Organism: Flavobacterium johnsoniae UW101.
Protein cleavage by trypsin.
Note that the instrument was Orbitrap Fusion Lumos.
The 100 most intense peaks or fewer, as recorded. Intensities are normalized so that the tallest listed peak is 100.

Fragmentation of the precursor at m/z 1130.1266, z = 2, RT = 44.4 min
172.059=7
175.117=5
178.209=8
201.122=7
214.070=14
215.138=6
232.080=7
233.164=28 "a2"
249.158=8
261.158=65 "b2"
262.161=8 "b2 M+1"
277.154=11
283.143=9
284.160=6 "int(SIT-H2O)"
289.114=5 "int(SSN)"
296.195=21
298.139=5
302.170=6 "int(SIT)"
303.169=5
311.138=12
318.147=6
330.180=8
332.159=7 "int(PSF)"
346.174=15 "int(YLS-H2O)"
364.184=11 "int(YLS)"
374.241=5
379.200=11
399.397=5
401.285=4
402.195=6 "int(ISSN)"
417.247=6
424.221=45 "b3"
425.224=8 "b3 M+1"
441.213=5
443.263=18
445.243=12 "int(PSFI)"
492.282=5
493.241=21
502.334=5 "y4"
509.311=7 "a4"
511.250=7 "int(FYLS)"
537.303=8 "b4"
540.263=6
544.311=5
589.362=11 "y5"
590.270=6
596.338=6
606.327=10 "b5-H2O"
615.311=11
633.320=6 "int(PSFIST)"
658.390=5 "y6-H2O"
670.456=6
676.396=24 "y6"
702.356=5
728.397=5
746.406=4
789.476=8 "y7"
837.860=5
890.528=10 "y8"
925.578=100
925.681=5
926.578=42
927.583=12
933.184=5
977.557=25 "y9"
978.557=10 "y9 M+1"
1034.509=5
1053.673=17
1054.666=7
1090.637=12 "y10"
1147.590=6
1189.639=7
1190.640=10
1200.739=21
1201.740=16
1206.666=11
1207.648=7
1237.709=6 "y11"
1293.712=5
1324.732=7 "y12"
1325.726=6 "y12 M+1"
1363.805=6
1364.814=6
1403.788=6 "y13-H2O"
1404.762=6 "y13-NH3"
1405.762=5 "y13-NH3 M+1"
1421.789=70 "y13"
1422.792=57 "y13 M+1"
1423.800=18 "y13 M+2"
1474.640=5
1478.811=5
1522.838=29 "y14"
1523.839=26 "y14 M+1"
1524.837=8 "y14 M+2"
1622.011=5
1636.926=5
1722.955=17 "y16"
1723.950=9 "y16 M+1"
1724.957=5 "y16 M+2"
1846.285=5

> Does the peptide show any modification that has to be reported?
No modifications to list.

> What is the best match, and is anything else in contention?
- LFYLSITPSFISTISSNIKK, probability 0.99